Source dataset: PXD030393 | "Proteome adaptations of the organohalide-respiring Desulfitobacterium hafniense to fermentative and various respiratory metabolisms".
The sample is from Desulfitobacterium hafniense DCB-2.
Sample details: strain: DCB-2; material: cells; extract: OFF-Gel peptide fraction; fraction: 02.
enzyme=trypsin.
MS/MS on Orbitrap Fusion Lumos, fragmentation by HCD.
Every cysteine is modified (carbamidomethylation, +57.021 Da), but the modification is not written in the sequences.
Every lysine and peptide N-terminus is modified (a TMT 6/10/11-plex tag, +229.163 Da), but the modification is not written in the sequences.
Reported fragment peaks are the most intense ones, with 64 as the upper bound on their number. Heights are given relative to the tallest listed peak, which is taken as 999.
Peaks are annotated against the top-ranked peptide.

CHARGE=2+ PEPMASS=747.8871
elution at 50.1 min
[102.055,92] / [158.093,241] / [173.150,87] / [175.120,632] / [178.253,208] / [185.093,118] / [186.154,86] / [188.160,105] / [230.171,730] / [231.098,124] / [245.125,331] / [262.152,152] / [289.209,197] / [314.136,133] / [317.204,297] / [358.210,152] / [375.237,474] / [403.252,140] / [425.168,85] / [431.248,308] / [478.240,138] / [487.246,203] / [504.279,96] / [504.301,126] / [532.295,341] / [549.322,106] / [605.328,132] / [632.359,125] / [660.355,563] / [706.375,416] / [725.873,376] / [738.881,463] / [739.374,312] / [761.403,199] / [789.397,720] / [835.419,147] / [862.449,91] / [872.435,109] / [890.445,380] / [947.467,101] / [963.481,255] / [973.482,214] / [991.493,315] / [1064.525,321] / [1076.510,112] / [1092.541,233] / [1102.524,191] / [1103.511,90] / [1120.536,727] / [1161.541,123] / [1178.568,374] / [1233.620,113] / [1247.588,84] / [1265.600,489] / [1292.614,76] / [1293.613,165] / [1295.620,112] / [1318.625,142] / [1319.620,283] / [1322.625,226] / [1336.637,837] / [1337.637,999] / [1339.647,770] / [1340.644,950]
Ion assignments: 175.120 -> y1 +R; 262.152 -> y2 +S; 375.237 -> y3 +L; 504.279 -> y4 +E; 605.328 -> y5 +T; 706.375 -> y6 +T; 835.419 -> y7 +E; 963.481 -> y8 +Q; 1064.525 -> y9 +T; 1178.568 -> y10 +N; 317.204 -> b1 +S; 431.248 -> b2 +N; 532.295 -> b3 +T; 660.355 -> b4 +Q; 789.397 -> b5 +E; 890.445 -> b6 +T; 991.493 -> b7 +T; 1120.536 -> b8 +E; 1233.620 -> b9 +L; 158.093 -> y1-NH3; 245.125 -> y2-NH3; 358.210 -> y3-NH3; 1161.541 -> y10-NH3; 872.435 -> b6-H2O; 973.482 -> b7-H2O; 1102.524 -> b8-H2O; 1103.511 -> b8-NH3; 289.209 -> a1; 403.252 -> a2; 504.301 -> a3; 632.359 -> a4; 761.403 -> a5; 862.449 -> a6; 1092.541 -> a8; 738.881 -> precursor-H2O^2; 739.374 -> precursor-NH3^2; 231.098 -> internal ET; 102.055 -> immonium E; 230.171 -> tag ion
Top candidate: SNTQETTELSR
Probability: 0.99
Mods: only the fixed ones; Elemental formula: C57[13C]4H104N17[15N]O25; Monoisotopic mass: 1493.7525 Da; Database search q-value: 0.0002; Organism: Desulfitobacterium hafniense; Residues the ladder does not order: none